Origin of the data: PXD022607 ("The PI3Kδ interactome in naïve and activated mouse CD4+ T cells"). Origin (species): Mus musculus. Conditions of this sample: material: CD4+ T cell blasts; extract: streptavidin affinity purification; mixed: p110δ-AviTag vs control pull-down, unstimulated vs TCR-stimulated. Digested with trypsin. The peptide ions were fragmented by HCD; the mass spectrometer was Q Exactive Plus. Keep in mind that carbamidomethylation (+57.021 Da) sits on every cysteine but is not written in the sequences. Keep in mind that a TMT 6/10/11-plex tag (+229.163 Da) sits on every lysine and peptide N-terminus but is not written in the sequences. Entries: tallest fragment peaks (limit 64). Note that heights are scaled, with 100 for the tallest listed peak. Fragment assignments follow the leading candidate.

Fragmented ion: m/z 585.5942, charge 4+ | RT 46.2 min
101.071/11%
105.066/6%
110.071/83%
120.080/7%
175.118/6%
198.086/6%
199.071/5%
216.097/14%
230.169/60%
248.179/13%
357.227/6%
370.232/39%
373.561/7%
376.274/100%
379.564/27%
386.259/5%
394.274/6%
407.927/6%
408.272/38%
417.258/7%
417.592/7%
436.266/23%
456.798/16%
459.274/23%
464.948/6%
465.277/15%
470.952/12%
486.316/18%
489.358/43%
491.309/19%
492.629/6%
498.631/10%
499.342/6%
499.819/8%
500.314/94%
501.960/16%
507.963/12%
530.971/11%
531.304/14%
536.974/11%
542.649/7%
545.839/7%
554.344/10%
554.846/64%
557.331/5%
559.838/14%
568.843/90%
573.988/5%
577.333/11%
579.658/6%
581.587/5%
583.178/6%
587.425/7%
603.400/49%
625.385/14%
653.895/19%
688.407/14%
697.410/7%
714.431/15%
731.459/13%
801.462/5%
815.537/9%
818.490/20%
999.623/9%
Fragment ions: 376.274 is y1 +K | 489.358 is y2 +L | 603.400 is y3 +N | 731.459 is y4 +Q | 818.490 is y5 +S | 587.425 is b1 +K | 815.537 is b3 +VE | 408.272 is b3^2+ | 456.798 is b4^2+ +P | 999.623 is b5 +S | 500.314 is b5^2+ | 568.843 is b6^2+ +H | 379.564 is b6^3+ | 625.385 is b7^2+ +L | 417.258 is b7^3+ | 653.895 is b8^2+ +G | 436.266 is b8^3+ | 697.410 is b9^2+ +S | 465.277 is b9^3+ | 507.963 is b10^3+ +Q | 536.974 is b11^3+ +S | 579.658 is b12^3+ +Q | 714.431 is y4-17 | 801.462 is y5-17 | 491.309 is b5-18^2+ | 559.838 is b6-18^2+ | 688.407 is b9-18^2+ | 198.086 is int(SQ-18) | 216.097 is int(SQ) | 101.071 is imm Q | 110.071 is imm H | 230.169 is cleaved tag | 417.592 is b7^3+ 13C
First choice: KVEPSHLGSQSQNLK (99%)
Modifications: only the fixed ones | Mass error: -4.3 ppm | Explained intensity: 71% | Bonds covered: 13 of 14 | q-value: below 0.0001 | From protein: Lysine-specific demethylase 3A (Kdm3a, Q6PCM1) | Position in protein: 471-485 | Order taken from the database: V2-E3